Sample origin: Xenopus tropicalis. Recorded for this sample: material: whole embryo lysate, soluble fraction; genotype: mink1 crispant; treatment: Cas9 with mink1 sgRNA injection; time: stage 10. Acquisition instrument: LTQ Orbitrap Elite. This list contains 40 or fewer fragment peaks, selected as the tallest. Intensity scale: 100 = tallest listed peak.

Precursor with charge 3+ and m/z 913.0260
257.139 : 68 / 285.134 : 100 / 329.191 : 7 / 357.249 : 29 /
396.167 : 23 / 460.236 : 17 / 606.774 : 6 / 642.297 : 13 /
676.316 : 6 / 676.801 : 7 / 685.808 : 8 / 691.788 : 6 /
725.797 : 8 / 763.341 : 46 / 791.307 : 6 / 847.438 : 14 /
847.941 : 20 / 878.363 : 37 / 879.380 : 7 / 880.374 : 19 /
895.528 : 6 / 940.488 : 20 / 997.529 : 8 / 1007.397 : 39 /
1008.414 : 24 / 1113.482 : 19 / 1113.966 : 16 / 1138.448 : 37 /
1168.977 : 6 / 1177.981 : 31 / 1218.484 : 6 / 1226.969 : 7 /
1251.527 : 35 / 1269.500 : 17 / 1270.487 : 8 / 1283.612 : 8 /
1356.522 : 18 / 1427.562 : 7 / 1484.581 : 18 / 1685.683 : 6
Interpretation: HFESTGRAS[Phospho]AEGASMMEDSSEMGPR
Estimated confidence: 55%
Also possible: HFES[Phospho]TGRASAEGASMMEDSSEMGPR 25%; HFEST[Phospho]GRASAEGASMMEDSSEMGPR 20%
The fragments leave the site open.
Neutral mass: 2736.056 Da
Assigned peaks (first sequence): 257.139 (a2); 285.134 (b2); 329.191 (y3); 396.167 (b3-H2O); 460.236 (y4); 606.774 (b12-H3PO4²⁺); 642.297 (b13-H3PO4²⁺); 676.316 (y6); 685.808 (b14-H3PO4²⁺); 725.797 (b14-H2O²⁺); 763.341 (y7); 791.307 (b15-H2O²⁺); 878.363 (y8); 879.380 (y8 13C); 880.374 (precursor-H3PO4³⁺); 1007.397 (y9); 1008.414 (y9 13C); 1113.482 (y22-H3PO4²⁺); 1113.966 (y22-H3PO4²⁺ 13C); 1138.448 (y10); 1177.981 (y23-H3PO4²⁺); 1218.484 (y23-NH3²⁺); 1226.969 (y23²⁺); 1269.500 (y11); 1270.487 (y11 13C); 1356.522 (y12); 1427.562 (y13); 1484.581 (y14)